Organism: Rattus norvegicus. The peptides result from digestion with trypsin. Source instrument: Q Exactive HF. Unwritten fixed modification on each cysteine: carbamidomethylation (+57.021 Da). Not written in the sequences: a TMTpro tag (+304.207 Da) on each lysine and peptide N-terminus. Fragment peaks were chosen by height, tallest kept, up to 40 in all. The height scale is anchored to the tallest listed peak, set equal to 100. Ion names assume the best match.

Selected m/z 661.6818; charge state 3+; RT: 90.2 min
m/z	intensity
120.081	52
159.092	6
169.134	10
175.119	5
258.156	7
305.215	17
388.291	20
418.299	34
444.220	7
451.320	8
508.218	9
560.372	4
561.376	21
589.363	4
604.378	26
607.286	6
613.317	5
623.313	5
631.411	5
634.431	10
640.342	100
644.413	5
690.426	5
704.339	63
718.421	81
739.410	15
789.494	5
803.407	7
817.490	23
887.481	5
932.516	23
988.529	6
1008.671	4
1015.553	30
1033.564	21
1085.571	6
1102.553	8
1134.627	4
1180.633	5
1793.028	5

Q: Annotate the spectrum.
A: imm F (120.081), imm W (159.092), y1+ (175.119), y2-CH4SO+ (258.156), whole tag (305.215), b1+ (418.299), y4-CH4SO+ (444.220), y4+ (508.218), b2+ (604.378), y5+ (607.286), y6-CH4SO+ (640.342), a3+ (690.426), y6+ (704.339), b3+ (718.421), y7-CH4SO+ (739.410), a4+ (789.494), y7+ (803.407), b4+ (817.490), b5+ (932.516), b6-H2O+ (1015.553), b6+ (1033.564), y10-CH4SO+ (1102.553), b7+ (1180.633)

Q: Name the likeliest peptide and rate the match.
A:
* LWNVDTFVPVGEM(ox)R [very high, 99%]